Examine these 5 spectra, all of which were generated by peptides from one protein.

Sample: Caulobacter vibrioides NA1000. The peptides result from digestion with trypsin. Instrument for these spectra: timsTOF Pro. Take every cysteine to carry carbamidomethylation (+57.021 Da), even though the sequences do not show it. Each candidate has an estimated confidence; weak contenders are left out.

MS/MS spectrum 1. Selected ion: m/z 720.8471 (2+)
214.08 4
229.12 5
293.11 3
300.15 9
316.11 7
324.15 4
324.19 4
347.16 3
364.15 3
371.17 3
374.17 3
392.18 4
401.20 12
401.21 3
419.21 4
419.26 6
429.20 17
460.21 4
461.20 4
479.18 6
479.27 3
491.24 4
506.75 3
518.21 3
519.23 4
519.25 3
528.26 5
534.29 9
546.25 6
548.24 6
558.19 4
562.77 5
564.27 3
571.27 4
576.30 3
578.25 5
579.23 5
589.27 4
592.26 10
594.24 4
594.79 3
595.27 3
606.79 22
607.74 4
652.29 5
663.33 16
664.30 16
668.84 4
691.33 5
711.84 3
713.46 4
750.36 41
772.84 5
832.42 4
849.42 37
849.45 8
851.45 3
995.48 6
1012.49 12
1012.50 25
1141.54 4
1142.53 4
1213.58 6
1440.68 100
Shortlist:
1) LDAEYVSEDGSKK	confident, 99%
Matched peaks:
214.08 4 none
229.12 5 b2+
293.11 3 none
300.15 9 b3+
316.11 7 internal DAE
324.15 4 none
324.19 4 none
347.16 3 none
364.15 3 internal AEY
371.17 3 none
374.17 3 none
392.18 4 internal EYV
401.20 12 none
401.21 3 none
419.21 4 none
419.26 6 y4+
429.20 17 b4+
460.21 4 none
461.20 4 none
479.18 6 internal DAEY
479.27 3 none
491.24 4 none
506.75 3 y9++
518.21 3 none
519.23 4 none
519.25 3 none
528.26 5 none
534.29 9 y5+
546.25 6 none
548.24 6 none
558.19 4 none
562.77 5 y10-NH3++
564.27 3 a5+
571.27 4 y10++
576.30 3 none
578.25 5 none
579.23 5 none
589.27 4 none
592.26 10 b5+
594.24 4 none
594.79 3 none
595.27 3 none
606.79 22 y11++
607.74 4 none
652.29 5 none
663.33 16 y6+
664.30 16 y12++
668.84 4 none
691.33 5 b6+
711.84 3 prec-H2O++
713.46 4 none
750.36 41 y7+
772.84 5 none
832.42 4 none
849.42 37 y8+
849.45 8 none
851.45 3 none
995.48 6 y9-NH3+
1012.49 12 y9+
1012.50 25 none
1141.54 4 y10+
1142.53 4 y10+ M+1
1213.58 6 none
1440.68 100 prec+

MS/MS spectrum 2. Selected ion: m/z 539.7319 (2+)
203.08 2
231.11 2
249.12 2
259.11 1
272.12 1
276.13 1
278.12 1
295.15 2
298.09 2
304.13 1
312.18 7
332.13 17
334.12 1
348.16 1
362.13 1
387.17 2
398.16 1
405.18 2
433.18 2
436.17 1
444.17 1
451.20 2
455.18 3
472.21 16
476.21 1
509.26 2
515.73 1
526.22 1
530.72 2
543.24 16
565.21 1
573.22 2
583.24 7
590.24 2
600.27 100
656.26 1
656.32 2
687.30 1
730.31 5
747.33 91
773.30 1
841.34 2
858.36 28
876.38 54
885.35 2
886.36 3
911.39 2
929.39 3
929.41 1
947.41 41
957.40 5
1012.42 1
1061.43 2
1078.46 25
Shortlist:
1) MAEFGACHR	confident, 99%
Matched peaks:
203.08 2 b2+
231.11 2 none
249.12 2 none
259.11 1 none
272.12 1 y4++
276.13 1 internal FGA
278.12 1 none
295.15 2 y2-NH3+
298.09 2 internal CH
304.13 1 a3+
312.18 7 y2+
332.13 17 b3+
334.12 1 none
348.16 1 internal AEF
362.13 1 none
387.17 2 none
398.16 1 none
405.18 2 internal AEFG
433.18 2 none
436.17 1 none
444.17 1 none
451.20 2 none
455.18 3 y3-NH3+
472.21 16 y3+
476.21 1 none
509.26 2 none
515.73 1 none
526.22 1 y4-NH3+
530.72 2 prec-H2O++
543.24 16 y4+
565.21 1 none
573.22 2 none
583.24 7 y5-NH3+
590.24 2 none
600.27 100 y5+
656.26 1 none
656.32 2 none
687.30 1 none
730.31 5 y6-NH3+
747.33 91 y6+
773.30 1 none
841.34 2 none
858.36 28 y7-H2O+
876.38 54 y7+
885.35 2 none
886.36 3 none
911.39 2 none
929.39 3 none
929.41 1 none
947.41 41 y8+
957.40 5 none
1012.42 1 none
1061.43 2 none
1078.46 25 prec+

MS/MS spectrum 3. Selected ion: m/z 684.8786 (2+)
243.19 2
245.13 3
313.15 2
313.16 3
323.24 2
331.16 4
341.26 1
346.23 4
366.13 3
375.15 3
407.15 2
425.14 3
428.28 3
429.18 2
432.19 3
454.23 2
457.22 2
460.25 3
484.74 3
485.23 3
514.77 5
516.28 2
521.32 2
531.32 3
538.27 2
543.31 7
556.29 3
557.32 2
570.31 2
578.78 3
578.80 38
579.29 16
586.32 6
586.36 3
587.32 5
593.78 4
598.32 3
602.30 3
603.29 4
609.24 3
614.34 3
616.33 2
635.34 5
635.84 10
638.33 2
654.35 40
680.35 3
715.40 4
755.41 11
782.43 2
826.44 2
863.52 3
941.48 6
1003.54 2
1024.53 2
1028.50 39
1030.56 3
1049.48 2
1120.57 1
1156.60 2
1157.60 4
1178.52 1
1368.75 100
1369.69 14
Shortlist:
1) VLKSDATPPDVAR	confident, 99%
Matched peaks:
243.19 2 none
245.13 3 none
313.15 2 internal KSD-H2O
313.16 3 none
323.24 2 b3-H2O+
331.16 4 internal KSD
341.26 1 b3+
346.23 4 none
366.13 3 none
375.15 3 internal SDAT
407.15 2 none
425.14 3 none
428.28 3 b4+
429.18 2 none
432.19 3 none
454.23 2 none
457.22 2 none
460.25 3 y4+
484.74 3 none
485.23 3 none
514.77 5 none
516.28 2 none
521.32 2 none
531.32 3 none
538.27 2 none
543.31 7 b5+
556.29 3 none
557.32 2 none
570.31 2 none
578.78 3 none
578.80 38 y11++
579.29 16 none
586.32 6 none
586.36 3 a6+
587.32 5 none
593.78 4 none
598.32 3 none
602.30 3 none
603.29 4 none
609.24 3 none
614.34 3 b6+
616.33 2 none
635.34 5 y12++
635.84 10 none
638.33 2 none
654.35 40 y6+
680.35 3 none
715.40 4 b7+
755.41 11 y7+
782.43 2 none
826.44 2 y8+
863.52 3 none
941.48 6 y9+
1003.54 2 none
1024.53 2 b10+
1028.50 39 y10+
1030.56 3 none
1049.48 2 none
1120.57 1 none
1156.60 2 y11+
1157.60 4 none
1178.52 1 none
1368.75 100 prec+
1369.69 14 none

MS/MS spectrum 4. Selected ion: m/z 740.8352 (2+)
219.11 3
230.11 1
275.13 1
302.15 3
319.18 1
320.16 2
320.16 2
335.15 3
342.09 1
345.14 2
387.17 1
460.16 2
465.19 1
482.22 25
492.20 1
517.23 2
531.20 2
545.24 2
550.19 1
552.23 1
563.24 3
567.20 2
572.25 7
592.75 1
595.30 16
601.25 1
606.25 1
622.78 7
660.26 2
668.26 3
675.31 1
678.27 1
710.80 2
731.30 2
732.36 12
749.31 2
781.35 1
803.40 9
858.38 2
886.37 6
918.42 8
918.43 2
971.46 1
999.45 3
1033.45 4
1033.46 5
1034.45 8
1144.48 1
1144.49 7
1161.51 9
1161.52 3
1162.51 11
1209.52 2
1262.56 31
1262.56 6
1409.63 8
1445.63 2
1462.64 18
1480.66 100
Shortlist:
1) AFTQDDAHIFCR	confident, 99%
Matched peaks:
219.11 3 b2+
230.11 1 internal TQ
275.13 1 none
302.15 3 b3-H2O+
319.18 1 none
320.16 2 b3+
320.16 2 none
335.15 3 y2+
342.09 1 none
345.14 2 internal TQD
387.17 1 none
460.16 2 internal TQDD
465.19 1 y3-NH3+
482.22 25 y3+
492.20 1 none
517.23 2 y8++
531.20 2 none
545.24 2 b5-H2O+
550.19 1 none
552.23 1 none
563.24 3 b5+
567.20 2 none
572.25 7 y9-H2O++
592.75 1 none
595.30 16 y4+
601.25 1 none
606.25 1 none
622.78 7 y10-H2O++
660.26 2 b6-H2O+
668.26 3 none
675.31 1 none
678.27 1 b6+
710.80 2 none
731.30 2 b7-H2O+
732.36 12 y5+
749.31 2 b7+
781.35 1 none
803.40 9 y6+
858.38 2 a8+
886.37 6 b8+
918.42 8 y7+
918.43 2 none
971.46 1 a9+
999.45 3 b9+
1033.45 4 y8+
1033.46 5 none
1034.45 8 none
1144.48 1 y9-NH3+
1144.49 7 none
1161.51 9 y9+
1161.52 3 none
1162.51 11 y9+ M+1
1209.52 2 none
1262.56 31 y10+
1262.56 6 none
1409.63 8 y11+
1445.63 2 none
1462.64 18 none
1480.66 100 prec+

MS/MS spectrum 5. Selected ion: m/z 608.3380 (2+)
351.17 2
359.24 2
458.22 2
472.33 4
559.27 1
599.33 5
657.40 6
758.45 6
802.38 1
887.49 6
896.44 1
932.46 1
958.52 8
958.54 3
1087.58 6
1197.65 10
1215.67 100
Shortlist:
1) KEAETGQLALR	confident, 99%
Matched peaks:
351.17 2 none
359.24 2 y3+
458.22 2 b4+
472.33 4 y4+
559.27 1 b5+
599.33 5 prec-H2O++
657.40 6 y6+
758.45 6 y7+
802.38 1 none
887.49 6 y8+
896.44 1 none
932.46 1 none
958.52 8 y9+
958.54 3 none
1087.58 6 y10+
1197.65 10 none
1215.67 100 prec+

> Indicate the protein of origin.
Threonine--tRNA ligase (thrS, B8GZS7).

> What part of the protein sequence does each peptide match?
MAEFGACHR (361-369), AFTQDDAHIFCR (384-395), LDAEYVSEDGSKK (499-511), KEAETGQLALR (605-615), VLKSDATPPDVAR (633-645).

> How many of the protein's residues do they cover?
9%, that is 58 of 655 residues.